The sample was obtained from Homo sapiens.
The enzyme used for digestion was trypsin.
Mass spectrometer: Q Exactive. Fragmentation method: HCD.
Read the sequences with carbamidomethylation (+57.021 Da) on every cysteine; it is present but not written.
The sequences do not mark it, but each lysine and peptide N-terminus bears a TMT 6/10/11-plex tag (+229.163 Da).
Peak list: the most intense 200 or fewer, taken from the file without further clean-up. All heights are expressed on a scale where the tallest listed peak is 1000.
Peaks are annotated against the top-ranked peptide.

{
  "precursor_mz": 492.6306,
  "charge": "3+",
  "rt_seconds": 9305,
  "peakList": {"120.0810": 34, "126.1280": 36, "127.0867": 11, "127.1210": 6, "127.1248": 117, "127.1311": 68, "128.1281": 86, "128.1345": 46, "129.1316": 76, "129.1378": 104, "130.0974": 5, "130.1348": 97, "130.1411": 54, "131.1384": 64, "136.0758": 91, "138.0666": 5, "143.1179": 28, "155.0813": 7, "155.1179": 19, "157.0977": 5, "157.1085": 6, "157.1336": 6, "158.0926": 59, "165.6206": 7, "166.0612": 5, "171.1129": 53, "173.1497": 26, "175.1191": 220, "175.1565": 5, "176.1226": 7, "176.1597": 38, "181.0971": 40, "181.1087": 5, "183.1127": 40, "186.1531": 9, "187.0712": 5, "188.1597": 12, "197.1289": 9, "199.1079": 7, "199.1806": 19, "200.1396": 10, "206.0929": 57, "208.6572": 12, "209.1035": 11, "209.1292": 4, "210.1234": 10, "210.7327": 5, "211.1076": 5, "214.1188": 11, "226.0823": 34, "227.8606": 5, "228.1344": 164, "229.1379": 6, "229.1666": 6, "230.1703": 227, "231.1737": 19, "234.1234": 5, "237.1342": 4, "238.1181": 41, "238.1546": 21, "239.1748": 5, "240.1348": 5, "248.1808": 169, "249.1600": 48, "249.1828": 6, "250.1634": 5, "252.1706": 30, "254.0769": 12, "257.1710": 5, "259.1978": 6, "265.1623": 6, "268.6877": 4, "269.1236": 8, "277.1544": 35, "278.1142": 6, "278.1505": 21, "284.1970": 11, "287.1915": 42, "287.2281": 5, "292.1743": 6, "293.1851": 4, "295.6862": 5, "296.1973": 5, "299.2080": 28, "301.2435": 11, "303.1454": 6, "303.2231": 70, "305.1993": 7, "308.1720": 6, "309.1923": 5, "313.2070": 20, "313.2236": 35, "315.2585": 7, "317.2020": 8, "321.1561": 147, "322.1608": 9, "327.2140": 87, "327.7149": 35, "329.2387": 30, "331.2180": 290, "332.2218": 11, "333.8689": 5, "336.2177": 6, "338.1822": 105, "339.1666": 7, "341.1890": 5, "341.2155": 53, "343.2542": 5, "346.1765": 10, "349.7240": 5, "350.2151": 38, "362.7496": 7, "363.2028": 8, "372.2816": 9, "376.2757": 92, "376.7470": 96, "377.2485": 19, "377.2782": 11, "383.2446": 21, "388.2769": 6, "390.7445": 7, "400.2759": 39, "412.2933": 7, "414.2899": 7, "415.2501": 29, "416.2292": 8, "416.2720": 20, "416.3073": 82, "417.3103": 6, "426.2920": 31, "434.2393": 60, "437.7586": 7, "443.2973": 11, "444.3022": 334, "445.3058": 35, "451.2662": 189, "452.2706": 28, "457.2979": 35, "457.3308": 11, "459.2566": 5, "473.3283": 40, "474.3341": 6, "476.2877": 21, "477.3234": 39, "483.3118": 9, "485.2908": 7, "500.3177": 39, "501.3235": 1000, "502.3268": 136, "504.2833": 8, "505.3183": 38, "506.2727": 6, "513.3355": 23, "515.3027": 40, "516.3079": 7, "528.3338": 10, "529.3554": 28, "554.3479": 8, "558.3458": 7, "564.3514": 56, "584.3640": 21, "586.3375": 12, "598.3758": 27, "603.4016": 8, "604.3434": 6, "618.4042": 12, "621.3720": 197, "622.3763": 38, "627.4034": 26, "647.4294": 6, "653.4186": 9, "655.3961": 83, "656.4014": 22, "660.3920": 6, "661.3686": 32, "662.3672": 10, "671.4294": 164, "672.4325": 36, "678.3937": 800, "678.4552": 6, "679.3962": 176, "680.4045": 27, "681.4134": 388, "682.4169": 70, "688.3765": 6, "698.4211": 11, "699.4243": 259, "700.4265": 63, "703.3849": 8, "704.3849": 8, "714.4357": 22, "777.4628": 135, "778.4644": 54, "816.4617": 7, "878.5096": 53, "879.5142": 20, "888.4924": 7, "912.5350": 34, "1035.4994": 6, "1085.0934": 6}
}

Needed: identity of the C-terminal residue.
Residue: arginine (R).

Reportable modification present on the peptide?
Modifications to report: none.

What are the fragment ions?
| m/z | ion |
|---|---|
| 175.1191 | y1 |
| 338.1822 | y2 |
| 451.2662 | y3 |
| 564.3514 | y4 |
| 621.3720 | y5 |
| 678.3937 | y6 |
| 777.4628 | y7 |
| 878.5096 | y8 |
| 331.2180 | b1 |
| 444.3022 | b2 |
| 501.3235 | b3 |
| 598.3758 | b4 |
| 699.4243 | b5 |
| 912.5350 | b8 |
| 157.1085 | y1-H2O |
| 158.0926 | y1-NH3 |
| 321.1561 | y2-NH3 |
| 434.2393 | y3-NH3 |
| 604.3434 | y5-NH3 |
| 661.3686 | y6-NH3 |
| 426.2920 | b2-H2O |
| 483.3118 | b3-H2O |
| 681.4134 | b5-H2O |
| 303.2231 | a1 |
| 416.3073 | a2 |
| 473.3283 | a3 |
| 671.4294 | a5 |
| 127.0867 | GP-CO internal |
| 143.1179 | LG-CO internal |
| 155.0813 | GP internal |
| 157.0977 | VG internal |
| 171.1129 | LG internal |
| 181.0971 | PT-H2O internal |
| 199.1079 | PT internal |
| 214.1188 | VGG internal |
| 228.1344 | GGL internal |
| 249.1600 | LY-CO internal |
| 277.1544 | LY internal |
| 284.1970 | GLL internal |
| 341.2155 | GGLL internal |
| 136.0758 | imm Y |
| 230.1703 | intact tag |
| 126.1280 | tag reporter |
| 127.1210 | tag reporter |
| 127.1248 | tag reporter |
| 127.1311 | tag reporter |
| 128.1281 | tag reporter |
| 128.1345 | tag reporter |
| 129.1316 | tag reporter |
| 129.1378 | tag reporter |
| 130.1348 | tag reporter |
| 130.1411 | tag reporter |
| 131.1384 | tag reporter |
| 176.1226 | y1 iso1 |
| 229.1379 | GGL internal iso1 |
| 231.1737 | intact tag iso1 |
| 250.1634 | LY-CO internal iso1 |
| 322.1608 | y2-NH3 iso1 |
| 332.2218 | b1 iso1 |
| 417.3103 | a2 iso1 |
| 445.3058 | b2 iso1 |
| 452.2706 | y3 iso1 |
| 474.3341 | a3 iso1 |
| 502.3268 | b3 iso1 |
| 622.3763 | y5 iso1 |
| 662.3672 | y6-NH3 iso1 |
| 672.4325 | a5 iso1 |
| 679.3962 | y6 iso1 |
| 680.4045 | y6 iso2 |
| 682.4169 | b5-H2O iso1 |
| 700.4265 | b5 iso1 |
| 778.4644 | y7 iso1 |
| 879.5142 | y8 iso1 |

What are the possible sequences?
TLGPTVGGLLYR [99%]

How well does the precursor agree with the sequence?
Calculation gives m/z 492.6310, hence an error of -0.7 ppm.